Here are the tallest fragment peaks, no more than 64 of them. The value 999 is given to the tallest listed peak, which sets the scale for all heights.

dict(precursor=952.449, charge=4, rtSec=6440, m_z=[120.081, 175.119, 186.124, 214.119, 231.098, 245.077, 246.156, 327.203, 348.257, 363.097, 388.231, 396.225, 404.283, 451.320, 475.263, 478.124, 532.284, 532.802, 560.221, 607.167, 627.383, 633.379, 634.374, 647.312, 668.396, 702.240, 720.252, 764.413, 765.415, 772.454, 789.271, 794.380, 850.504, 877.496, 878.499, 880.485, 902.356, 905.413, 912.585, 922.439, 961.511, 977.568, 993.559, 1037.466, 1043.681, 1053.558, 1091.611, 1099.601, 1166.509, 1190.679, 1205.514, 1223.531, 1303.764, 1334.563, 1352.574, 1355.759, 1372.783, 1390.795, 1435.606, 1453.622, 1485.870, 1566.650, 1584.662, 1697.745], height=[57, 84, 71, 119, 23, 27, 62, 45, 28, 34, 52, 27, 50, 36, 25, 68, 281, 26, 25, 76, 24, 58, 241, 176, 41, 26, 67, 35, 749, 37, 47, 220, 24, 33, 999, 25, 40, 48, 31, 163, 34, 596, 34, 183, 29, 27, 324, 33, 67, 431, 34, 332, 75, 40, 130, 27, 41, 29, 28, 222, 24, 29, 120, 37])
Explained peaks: 175.119 y1 +R; 246.156 y2 +A; 388.231 y4 +AA; 475.263 y5 +S; 532.284 y6 +G; 647.312 y7 +D; 794.380 y8 +F; 922.439 y9 +Q; 1037.466 y10 +D; 1166.509 y11 +E; 1223.531 y12 +G; 1352.574 y13 +E; 1453.622 y14 +T; 1584.662 y15 +M; 1697.745 y16 +L; 404.283 b1 +(tmtpro)-V; 634.374 b3 +TE; 765.415 b4 +M; 878.499 b5 +L; 977.568 b6 +V; 1091.611 b7 +N; 1190.679 b8 +V; 1303.764 b9 +L; 1390.795 b10 +S; 905.413 y9-NH3; 1205.514 y12-H2O; 1334.563 y13-H2O; 1435.606 y14-H2O; 1566.650 y15-H2O; 1372.783 b10-H2O; 1485.870 b11-H2O; 850.504 a5; 186.124 internal VN-CO; 214.119 internal VN; 231.098 internal TE; 245.077 internal DE; 327.203 internal LVN; 363.097 internal C(cam)SD; 478.124 internal C(cam)SDD; 120.081 imm. F
First choice: (tmtpro)-VTEMLVNVLSIC(cam)SDDELMTEGEDQFDGSAAAR
Confidence: almost certain, 99%
Other possibilities: none close
Elemental formula: C152[13C]7H257N39[15N]2O60S3
Monoisotopic mass: 3805.7657 Da
Share of listed intensity explained: 88%
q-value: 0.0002
From protein: Serine/threonine-protein phosphatase (Ppp3cb, A0A8I6A2X6)
Protein positions: 344-375
Species: Rattus norvegicus
Measured neutral mass: 3805.767 Da
Stretches of unproven order: T2-E3, I11-E16

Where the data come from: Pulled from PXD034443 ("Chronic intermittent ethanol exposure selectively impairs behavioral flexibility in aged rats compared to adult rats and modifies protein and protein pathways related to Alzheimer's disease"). Source organism: Rattus norvegicus. Sample conditions: material: hippocampus; time: young adult (8 weeks old at start); tmt mix: ethanol gavage and water gavage rats; fraction: 3. Digested with trypsin. Source instrument: Q Exactive HF.